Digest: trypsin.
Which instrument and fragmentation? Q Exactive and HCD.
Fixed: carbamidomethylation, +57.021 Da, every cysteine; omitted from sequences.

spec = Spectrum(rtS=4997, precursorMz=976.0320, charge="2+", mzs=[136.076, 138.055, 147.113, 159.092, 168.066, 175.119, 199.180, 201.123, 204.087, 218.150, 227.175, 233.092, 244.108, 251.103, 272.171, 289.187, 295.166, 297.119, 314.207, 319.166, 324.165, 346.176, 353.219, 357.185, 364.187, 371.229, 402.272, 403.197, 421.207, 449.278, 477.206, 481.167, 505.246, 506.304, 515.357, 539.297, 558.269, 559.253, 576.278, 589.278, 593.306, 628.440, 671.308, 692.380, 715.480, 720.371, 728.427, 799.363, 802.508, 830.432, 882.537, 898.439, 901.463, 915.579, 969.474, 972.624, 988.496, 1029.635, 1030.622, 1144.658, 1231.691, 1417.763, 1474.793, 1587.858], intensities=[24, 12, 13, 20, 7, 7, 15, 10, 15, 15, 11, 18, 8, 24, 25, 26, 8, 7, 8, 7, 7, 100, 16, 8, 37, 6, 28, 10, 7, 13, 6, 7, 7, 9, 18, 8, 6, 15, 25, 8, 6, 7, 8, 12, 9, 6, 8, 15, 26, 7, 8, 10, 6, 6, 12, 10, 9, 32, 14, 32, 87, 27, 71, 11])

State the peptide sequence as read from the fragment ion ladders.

The neutral mass is 1950.049 Da for the 2+ precursor at m/z 976.0320.

y series, reading in from the C-terminus, initial value water plus a proton (19.018):
y1 147.113: +128.095 = K
y2 218.150: +71.037 = A
y3 289.187: +71.037 = A
y4 402.272: +113.085 = L/I
y5 515.357: +113.085 = L/I
y6 628.440: +113.083 = L/I
y7 715.480: +87.040 = S
y8 802.508: +87.028 = S
y9 915.579: +113.071 = L/I
y? 1029.635: +114.056 = possibly N, or G + G
y? 1144.658: +115.023 = D
y? 1231.691: +87.033 = S
y? 1417.763: +186.072 = W
y? 1474.793: +57.030 = G
Final y -> MH+: 476.26 = a stretch that the mass alone does not identify

b ions in order from the N-terminus, measured from a proton (1.007):
b2 251.103: +250.096 = a gap that fits S + Y (order open)
b3 364.187: +113.084 = L/I
b? 720.371: +356.184 = a stretch that the mass alone does not identify

Across the two ladders, b 364.187 to the complement of y 1474.793: 113.08 = L/I

Together the steps give [250.096]LLGWSD[114.056]LSSLLLAAK, with each open stretch written as its mass. Each L may be isoleucine.

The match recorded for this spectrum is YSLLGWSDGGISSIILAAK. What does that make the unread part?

YS weighs 250.095, for the gap of 250.096.
GG weighs 114.043, for the gap of 114.056.
Calculated mass 1950.046 Da; observed 1950.049 Da.

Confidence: confident
Peaks accounted for: b3-H2O 346.176 | y13 1231.691 | y15 1474.793 | b3 364.187 | y11 1029.635 | y12 1144.658 | y4 402.272 | y14 1417.763 | y8 802.508 | y3 289.187 | b2 251.103 | immonium Y 136.076 | immonium W 159.092 | y5 515.357 | b2-H2O 233.092 | int. LL-CO 199.180 | y2 218.150 | y1 147.113 | a6 692.380 | int. LL 227.175 | y2-NH3 201.123 | y7 715.480 | int. GW 244.108 | int. SLL 314.207 | y6 628.440 | y9 915.579 | b6 720.371 | int. SLLG 371.229